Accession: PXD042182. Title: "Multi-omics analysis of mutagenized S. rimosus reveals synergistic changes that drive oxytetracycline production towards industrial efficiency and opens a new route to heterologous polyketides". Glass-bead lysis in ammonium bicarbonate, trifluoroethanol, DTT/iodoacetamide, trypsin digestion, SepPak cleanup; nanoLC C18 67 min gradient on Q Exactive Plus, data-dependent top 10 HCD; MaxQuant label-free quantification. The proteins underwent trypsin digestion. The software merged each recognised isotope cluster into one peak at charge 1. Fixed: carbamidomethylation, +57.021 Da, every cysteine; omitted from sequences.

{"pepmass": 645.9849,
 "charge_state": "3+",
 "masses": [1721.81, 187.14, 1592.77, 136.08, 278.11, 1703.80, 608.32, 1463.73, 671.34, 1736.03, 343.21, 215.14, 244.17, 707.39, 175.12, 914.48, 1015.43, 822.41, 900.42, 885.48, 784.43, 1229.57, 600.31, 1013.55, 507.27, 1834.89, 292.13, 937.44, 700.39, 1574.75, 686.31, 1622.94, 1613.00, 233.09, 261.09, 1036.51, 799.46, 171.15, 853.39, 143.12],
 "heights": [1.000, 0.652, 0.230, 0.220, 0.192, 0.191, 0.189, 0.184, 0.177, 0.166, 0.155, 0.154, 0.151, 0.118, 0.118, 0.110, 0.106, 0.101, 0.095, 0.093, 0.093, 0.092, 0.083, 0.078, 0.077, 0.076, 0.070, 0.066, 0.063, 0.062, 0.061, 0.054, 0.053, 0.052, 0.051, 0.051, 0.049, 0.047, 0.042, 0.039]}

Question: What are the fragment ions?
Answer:
- 175.12: y1
- 187.14: a2
- 215.14: b2
- 507.27: y4
- 608.32: y5
- 707.39: y6
- 822.41: y7
- 937.44: y8
- 1036.51: y9
- 1229.57: b11
- 1463.73: y13
- 1574.75: y14-H2O
- 1592.77: y14
- 1703.80: y15-H2O
- 1721.81: y15
- 1834.89: y16

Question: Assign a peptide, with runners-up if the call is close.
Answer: TLEEGRVDVDDVTNAFR
Confidence: very strong, 99%

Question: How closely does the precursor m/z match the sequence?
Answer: -0.3 ppm, based on a calculated m/z of 645.9851.